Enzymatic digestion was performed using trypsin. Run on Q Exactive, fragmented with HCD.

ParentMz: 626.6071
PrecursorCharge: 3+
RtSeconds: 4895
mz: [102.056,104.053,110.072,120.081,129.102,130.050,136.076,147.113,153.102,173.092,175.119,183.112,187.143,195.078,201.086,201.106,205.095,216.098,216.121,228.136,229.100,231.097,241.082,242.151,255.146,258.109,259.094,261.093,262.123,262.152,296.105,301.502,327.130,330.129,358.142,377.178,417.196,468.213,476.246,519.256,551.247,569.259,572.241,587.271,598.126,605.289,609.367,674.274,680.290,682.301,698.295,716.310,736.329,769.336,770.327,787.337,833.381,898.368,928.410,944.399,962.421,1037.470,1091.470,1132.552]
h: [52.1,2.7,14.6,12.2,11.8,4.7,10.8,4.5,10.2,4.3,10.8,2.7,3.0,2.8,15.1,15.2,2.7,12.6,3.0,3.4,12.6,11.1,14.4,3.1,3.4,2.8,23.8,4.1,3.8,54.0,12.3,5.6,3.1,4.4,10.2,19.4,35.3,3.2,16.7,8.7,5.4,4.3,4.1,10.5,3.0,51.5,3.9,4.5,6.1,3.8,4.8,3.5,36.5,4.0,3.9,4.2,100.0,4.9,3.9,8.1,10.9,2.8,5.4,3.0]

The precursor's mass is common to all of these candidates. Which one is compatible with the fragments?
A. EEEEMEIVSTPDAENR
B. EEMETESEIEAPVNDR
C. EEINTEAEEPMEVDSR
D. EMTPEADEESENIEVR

Candidate C: EEINTEAEEPMEVDSR. Matching the b and y ions to the spectrum gives 2 for A, 2 for B, 14 for C and 2 for D.

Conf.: almost certain, 99%
Fragment ions: {"a1": 102.056, "imm. M": 104.053, "EA-28 internal": 173.092, "y1": 175.119, "EA internal": 201.086, "PM-28 internal": 201.106, "NT internal": 216.098, "IN internal": 228.136, "PM internal": 229.100, "a2": 231.097, "b2-18": 241.082, "b2": 259.094, "y2": 262.152, "EAE internal": 330.129, "EPM internal": 358.142, "y3": 377.178, "y7^2": 417.196, "b4-18": 468.213, "y4": 476.246, "b5-18": 569.259, "PMEVD internal": 572.241, "b5": 587.271, "y5": 605.289, "b6-18": 698.295, "b6": 716.310, "y6": 736.329, "b7-18": 769.336, "b7-17": 770.327, "b7": 787.337, "y7": 833.381, "y8": 962.421, "y9": 1091.470}